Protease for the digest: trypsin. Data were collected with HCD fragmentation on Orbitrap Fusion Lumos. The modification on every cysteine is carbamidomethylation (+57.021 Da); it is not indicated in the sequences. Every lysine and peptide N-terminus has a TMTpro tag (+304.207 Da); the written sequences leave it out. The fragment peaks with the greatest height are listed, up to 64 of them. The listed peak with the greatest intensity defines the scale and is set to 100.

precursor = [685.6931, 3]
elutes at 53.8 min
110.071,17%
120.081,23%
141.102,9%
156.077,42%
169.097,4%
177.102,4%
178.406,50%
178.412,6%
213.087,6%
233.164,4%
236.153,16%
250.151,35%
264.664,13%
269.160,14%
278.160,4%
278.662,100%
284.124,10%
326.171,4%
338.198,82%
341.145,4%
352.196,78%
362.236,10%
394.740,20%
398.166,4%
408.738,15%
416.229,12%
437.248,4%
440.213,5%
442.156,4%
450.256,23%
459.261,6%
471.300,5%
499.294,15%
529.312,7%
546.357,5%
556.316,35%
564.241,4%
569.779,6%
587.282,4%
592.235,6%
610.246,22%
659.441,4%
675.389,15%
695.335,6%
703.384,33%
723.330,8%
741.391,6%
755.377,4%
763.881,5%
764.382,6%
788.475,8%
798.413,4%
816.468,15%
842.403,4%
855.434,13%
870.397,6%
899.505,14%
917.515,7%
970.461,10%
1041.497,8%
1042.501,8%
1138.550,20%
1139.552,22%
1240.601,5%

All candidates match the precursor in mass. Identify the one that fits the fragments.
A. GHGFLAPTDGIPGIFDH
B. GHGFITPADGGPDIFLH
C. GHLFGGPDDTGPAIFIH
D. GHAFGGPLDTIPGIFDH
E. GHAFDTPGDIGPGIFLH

The answer is GHGFITPADGGPDIFLH, option B.

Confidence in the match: 99%
Peaks accounted for: 278.662 b3++; 352.196 b4++; 156.077 y1+; 556.316 b3+; 250.151 b2++; 703.384 b4+; 120.081 imm(F); 450.256 b6-H2O++; 1139.552 y11+ M+1; 1138.550 y11+; 110.071 imm(H); 816.468 b5+; 675.389 a4+; 499.294 b2+; 408.738 b5++; 269.160 y2+; 899.505 b6-H2O+; 855.434 y8+; 416.229 y3+; 284.124 PAD internal; 362.236 b1+; 970.461 y9+; 141.102 PA-CO internal; 788.475 a5+; 1042.501 y10+ M+1; 1041.497 y10+; 917.515 b6+; 529.312 y4+; 764.382 b13++ M+1; 213.087 PD internal; 569.779 y11++; 741.391 y6+; 459.261 b6++; 471.300 a2+; 763.881 b13++; 798.413 y7+; 326.171 PDI internal; 398.166 PADGG internal; 169.097 PA internal; 341.145 PADG internal